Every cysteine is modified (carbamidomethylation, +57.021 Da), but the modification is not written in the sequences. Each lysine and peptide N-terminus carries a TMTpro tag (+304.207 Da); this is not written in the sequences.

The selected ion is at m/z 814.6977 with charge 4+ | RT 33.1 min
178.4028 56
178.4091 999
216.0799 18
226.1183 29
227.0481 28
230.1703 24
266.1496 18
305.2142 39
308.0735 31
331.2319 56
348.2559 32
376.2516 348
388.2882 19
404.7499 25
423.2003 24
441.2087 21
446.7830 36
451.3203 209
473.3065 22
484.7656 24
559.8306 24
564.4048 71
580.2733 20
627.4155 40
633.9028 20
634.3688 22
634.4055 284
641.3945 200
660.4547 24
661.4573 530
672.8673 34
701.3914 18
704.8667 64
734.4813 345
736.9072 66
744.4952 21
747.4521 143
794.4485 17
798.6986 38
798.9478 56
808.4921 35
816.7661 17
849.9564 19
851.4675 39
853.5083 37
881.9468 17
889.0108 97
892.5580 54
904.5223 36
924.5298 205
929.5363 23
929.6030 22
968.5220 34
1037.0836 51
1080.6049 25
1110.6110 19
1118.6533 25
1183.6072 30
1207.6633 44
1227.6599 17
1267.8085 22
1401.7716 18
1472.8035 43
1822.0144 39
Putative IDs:
#1 APPAPPKPEPGEAPGASQCM(+15.99)PLK - 0.99
Modified residues: oxidation on M20; Elemental formula: C126[13C]21H238N30[15N]6O41S2; Share of listed intensity explained: 59%; Bond coverage: 14 of 22; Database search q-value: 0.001; Source protein: ETS domain-containing transcription factor ERF (ERF, P50548); Position in protein: 459-481; Protein's organism: Homo sapiens; Neutral mass: 3254.762 Da
Peak labels: 451.3203 y1+ +K | 564.4048 y2+ +L | 661.4573 y3+ +P | 331.2319 y3++ | 808.4921 y4+ +M(+15.99) | 404.7499 y4++ | 968.5220 y5+ +C | 484.7656 y5++ | 1183.6072 y7+ +SQ | 704.8667 y10++ +PGA | 881.9468 y14++ | 376.2516 b1+ +A | 473.3065 b2+ +P | 641.3945 b4+ +PA | 1267.8085 b7+ +PPK | 634.4055 b7++ | 747.4521 b9++ +PE | 889.0108 b12++ +PGE | 924.5298 b13++ +A | 1037.0836 b16++ +PGA | 1080.6049 b17++ +S | 744.4952 y4-CH4SO+ | 904.5223 y5-CH4SO+ | 672.8673 y10-CH4SO++ | 348.2559 a1+ | 798.6986 parent-CH4SO++++ | 226.1183 int. APG | 266.1496 int. PPA | 308.0735 int. CM(+15.99) | 441.2087 int. PGASQ | 627.4155 int. PPK | 853.5083 int. PPKPE | 892.5580 int. PPAPPK | 305.2142 whole tag | 798.9478 parent-CH4SO++++ isotope

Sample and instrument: In terms of species, the sample is from Homo sapiens. HCT116 NP-40 lysates treated 30 min with 1 mM metabolite or water, heated 48-58 °C, soluble fraction pooled, SP3 trypsin/LysC digestion, TMTpro labelling, basic RP fractionation (12 fractions), nanoLC-MS/MS on Orbitrap Fusion Lumos, HCD MS2. Sample details: strain: HCT116; material: cell lysate; extract: soluble fraction after 48-58 °C heat gradient; multiplexed treatments: water control, O-acetyl-ADP-ribose, ADP-ribose, nicotinamide, NAD, AMP (1 mM each). Cleaved with trypsin. Mass spectrometer: Orbitrap Fusion Lumos. Fragmentation method: HCD.